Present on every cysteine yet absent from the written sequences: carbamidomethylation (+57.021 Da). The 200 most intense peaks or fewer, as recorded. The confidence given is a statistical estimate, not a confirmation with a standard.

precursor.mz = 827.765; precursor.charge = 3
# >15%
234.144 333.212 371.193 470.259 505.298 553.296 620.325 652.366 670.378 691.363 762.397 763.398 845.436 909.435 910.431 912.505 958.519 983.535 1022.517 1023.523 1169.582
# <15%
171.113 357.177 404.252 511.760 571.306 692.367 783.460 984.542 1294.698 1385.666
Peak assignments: 909.435 (y9); 762.397 (y8); 234.144 (y2); 1022.517 (y10); 691.363 (y7); 620.325 (y6); 910.431 (y9 iso1); 983.535 (b10); 670.378 (b7); 763.398 (y8 iso1); 845.436 (y9-CH4SO); 505.298 (y5); 371.193 (b4); 652.366 (b7-H2O); 553.296 (b6-H2O); 1023.523 (y10 iso1); 333.212 (y3); 470.259 (b5); 958.519 (y10-CH4SO); 1169.582 (y11); 912.505 (b9); 1385.666 (y13); 1294.698 (b13-H2O); 511.760 (y10^2+); 404.252 (y4); 357.177 (internal GAEV); 783.460 (b8); 692.367 (y7 iso1); 571.306 (b6); 171.113 (b2); 984.542 (b10 iso1)
Proposed sequence: LGAEVTVLEALDTFLM(+15.99)AADTAVSK
Match confidence: 99%
PTMs: oxidation on M16; Molecular formula: C109H181N25O38S; Calculated monoisotopic mass: 2480.2720 Da; Explained intensity: 100%; Cleavages seen: 19 of 23; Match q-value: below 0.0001; Order not fixed by the main ion series: L1-G2, A3-E4, D12-T13, S23-K24

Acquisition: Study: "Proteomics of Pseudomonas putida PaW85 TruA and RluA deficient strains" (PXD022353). The sample derives from Pseudomonas putida KT2440. The sample: strain: PaW85 (KT2440 isogenic); material: whole cells; genotype: truA deletion; medium: M9 glucose + casamino acids; time: mid-log phase. Proteins were proteolysed with trypsin. Spectra were acquired on LTQ Orbitrap XL.